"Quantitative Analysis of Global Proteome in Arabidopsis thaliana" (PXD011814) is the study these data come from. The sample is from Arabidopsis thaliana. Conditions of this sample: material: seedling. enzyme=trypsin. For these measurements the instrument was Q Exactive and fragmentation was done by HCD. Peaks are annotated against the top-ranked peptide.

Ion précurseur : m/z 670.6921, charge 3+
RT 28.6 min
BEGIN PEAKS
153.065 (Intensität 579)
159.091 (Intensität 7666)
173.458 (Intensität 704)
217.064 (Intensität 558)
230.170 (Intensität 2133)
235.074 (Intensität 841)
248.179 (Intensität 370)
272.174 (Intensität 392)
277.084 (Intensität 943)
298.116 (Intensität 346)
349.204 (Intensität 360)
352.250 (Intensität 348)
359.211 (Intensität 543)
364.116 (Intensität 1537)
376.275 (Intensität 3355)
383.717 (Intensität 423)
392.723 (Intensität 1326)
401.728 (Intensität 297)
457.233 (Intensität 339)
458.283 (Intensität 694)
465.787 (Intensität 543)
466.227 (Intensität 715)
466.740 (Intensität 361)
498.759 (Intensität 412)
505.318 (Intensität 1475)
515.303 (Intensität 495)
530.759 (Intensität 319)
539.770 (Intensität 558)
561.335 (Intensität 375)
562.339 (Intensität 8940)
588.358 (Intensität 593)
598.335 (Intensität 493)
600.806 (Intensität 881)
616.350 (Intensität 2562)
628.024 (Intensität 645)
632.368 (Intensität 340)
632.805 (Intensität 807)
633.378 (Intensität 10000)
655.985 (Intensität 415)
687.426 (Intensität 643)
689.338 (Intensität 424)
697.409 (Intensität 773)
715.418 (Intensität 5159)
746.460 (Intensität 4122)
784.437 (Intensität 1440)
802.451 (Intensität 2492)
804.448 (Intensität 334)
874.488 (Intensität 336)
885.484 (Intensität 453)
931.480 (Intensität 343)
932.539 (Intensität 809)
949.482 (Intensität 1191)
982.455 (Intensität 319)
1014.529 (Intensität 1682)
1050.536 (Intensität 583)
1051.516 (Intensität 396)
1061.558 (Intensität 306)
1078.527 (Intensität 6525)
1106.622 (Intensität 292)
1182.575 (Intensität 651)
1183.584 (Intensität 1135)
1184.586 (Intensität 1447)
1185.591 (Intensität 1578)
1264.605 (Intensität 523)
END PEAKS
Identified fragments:
- 159.091: W immonium
- 217.064: int. SM(ox)-H2O
- 230.170: tag ion
- 235.074: int. SM(ox)
- 277.084: int. M(ox)E
- 359.211: b1
- 364.116: int. SM(ox)E
- 376.275: y1
- 458.283: b2
- 505.318: y2
- 515.303: b3
- 562.339: y3
- 588.358: a4
- 598.335: b4-H2O
- 616.350: b4
- 633.378: y4
- 687.426: a5
- 697.409: b5-H2O
- 715.418: b5
- 746.460: y5
- 784.437: b6-H2O
- 802.451: b6
- 885.484: b7-CH4SO
- 931.480: b7-H2O
- 932.539: y6
- 949.482: b7
- 1014.529: b8-CH4SO
- 1050.536: a8
- 1078.527: b8
- 1264.605: b9
Proposed peptides:
#1 (tmt)-EVGTVSM(ox)EWLAGEK(tmt): secure, 99%
Chemical formula: C83[13C]8H146N18[15N]2O28S | Backbone bonds with an ion: 13 of 13 | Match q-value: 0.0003 | Order not fixed by the main ion series: none